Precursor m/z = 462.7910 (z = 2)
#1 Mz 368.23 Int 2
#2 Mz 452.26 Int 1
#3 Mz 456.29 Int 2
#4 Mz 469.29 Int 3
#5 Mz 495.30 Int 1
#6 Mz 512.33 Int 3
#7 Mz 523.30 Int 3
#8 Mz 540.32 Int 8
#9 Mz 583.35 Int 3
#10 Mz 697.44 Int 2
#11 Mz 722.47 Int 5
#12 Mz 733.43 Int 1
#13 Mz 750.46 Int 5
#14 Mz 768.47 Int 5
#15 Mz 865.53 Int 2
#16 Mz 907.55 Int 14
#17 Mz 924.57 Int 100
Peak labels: 924.57 [precursor], 540.32 [b5], 722.47 [a7], 768.47 [y7], 750.46 [b7], 469.29 [b4], 523.30 [b5-NH3], 512.33 [a5], 368.23 [y3-NH3], 697.44 [y6], 456.29 [y4], 733.43 [b7-NH3], 452.26 [b4-NH3]
Top candidate: RALQAPIR
P(correct): 0.99
Precursor error: +1.0 ppm; Intensity explained: 87%; Bond coverage: 5 of 7; From protein: Chaperonin GroEL (groEL, B8H163); Residues: 445-452; Species: Caulobacter vibrioides; Residues the ladder does not order: L3-Q4, P6-I7

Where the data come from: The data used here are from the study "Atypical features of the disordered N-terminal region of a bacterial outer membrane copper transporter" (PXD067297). The sample under study is from Caulobacter vibrioides NA1000. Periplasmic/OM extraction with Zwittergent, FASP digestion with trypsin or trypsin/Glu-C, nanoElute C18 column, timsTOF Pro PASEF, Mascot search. Experimental condition: strain: NA1000; medium: PYE. Enzymatic digestion was performed using trypsin. Mass spectrometer used: timsTOF Pro.